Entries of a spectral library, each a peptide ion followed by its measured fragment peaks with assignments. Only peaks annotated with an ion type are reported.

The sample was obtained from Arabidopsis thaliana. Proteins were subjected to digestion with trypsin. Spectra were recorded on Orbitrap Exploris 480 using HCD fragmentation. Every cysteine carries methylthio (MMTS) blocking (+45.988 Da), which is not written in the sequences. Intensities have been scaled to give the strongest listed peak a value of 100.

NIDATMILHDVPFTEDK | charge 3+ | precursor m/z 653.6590
(200.140 100)[a2] (120.081 40)[imm(F)] (736.352 36)[y6] (1087.511 21)[y9]
(866.923 19)[y15(2+)+i] (866.422 15)[y15(2+)] (773.885 13)[y13(2+)+i] (262.141 13)[y2]
(773.389 12)[y13(2+)] (147.113 11)[y1] (129.103 10)[y1-H2O] (835.425 9)[y7]
(544.253 9)[y9(2+)] (228.135 9)[b2] (288.120 8)[DAT internal] (343.163 8)[b3]
(1200.598 8)[y10] (639.300 7)[y5]
Chance of being right: 0.99

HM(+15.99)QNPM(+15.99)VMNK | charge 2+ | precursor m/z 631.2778
(599.280 100)[p-CH4SO(2+)] (129.103 55)[y1-H2O] (261.157 48)[y2] (527.205 37)[b4]
(392.197 29)[y3] (285.102 29)[b2] (221.104 28)[b2-CH4SO] (312.632 27)[b5(2+)]
(147.113 26)[y1] (771.293 26)[b6] (386.150 25)[b6(2+)] (806.362 25)[b7-CH4SO]
(1060.494 23)[y9-CH4SO] (735.356 22)[y6] (870.361 21)[b7] (671.356 18)[y6-CH4SO]
(244.130 17)[y2-NH3] (937.403 14)[b8-CH4SO] (463.206 14)[b4-CH4SO] (707.296 13)[b6-CH4SO]
(130.087 13)[y1-NH3] (977.457 11)[y8] (913.457 10)[y8-CH4SO] (849.399 10)[y7]
(960.431 9)[y8-NH3] (491.269 8)[y4] (375.169 7)[y3-NH3] (1051.447 7)[b9-CH4SO]
(622.772 7)[p-NH3(2+)] (344.164 7)[PM(+15.99)V internal] (1124.493 6)[y9] (1001.403 6)[b8]
(349.163 5)[b3-CH4SO] (243.147 5)[y2-H2O] (499.210 5)[a4] (842.368 5)[a7]
(785.401 4)[y7-CH4SO] (435.684 4)[b7(2+)]
Chance of being right: 0.99